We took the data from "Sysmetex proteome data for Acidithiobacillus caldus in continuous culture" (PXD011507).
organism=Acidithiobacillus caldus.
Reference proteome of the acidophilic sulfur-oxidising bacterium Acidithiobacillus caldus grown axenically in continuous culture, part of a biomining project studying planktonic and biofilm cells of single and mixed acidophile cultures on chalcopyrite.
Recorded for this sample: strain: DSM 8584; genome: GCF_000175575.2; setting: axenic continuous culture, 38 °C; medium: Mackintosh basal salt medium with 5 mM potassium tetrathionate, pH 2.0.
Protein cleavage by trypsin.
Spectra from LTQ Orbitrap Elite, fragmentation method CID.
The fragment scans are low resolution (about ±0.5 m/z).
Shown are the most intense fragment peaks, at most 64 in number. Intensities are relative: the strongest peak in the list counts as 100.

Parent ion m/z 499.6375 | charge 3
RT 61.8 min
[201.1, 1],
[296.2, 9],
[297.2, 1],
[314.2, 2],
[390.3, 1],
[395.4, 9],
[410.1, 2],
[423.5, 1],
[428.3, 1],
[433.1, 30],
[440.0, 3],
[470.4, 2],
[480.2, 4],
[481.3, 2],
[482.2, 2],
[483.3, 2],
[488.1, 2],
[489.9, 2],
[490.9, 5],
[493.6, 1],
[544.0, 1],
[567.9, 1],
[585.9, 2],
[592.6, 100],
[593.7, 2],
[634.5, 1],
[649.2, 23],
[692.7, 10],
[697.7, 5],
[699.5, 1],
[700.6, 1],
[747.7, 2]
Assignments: 296.2 b3-H2O | 395.4 y10+++ | 433.1 y11+++ | 470.4 y8++ | 482.2 y4-H2O | 592.6 y10++ | 649.2 y11++ | 692.7 y12++
Interpretation: LSLPFPGREVILR (prob. 90%)
Modifications: none
Formula: C70H117N19O17
Calculated monoisotopic mass: 1495.8875 Da
Matched intensity: 80%
Backbone bonds with an ion: 4 of 12
Residues the ladder does not order: P4-F5, P6-R13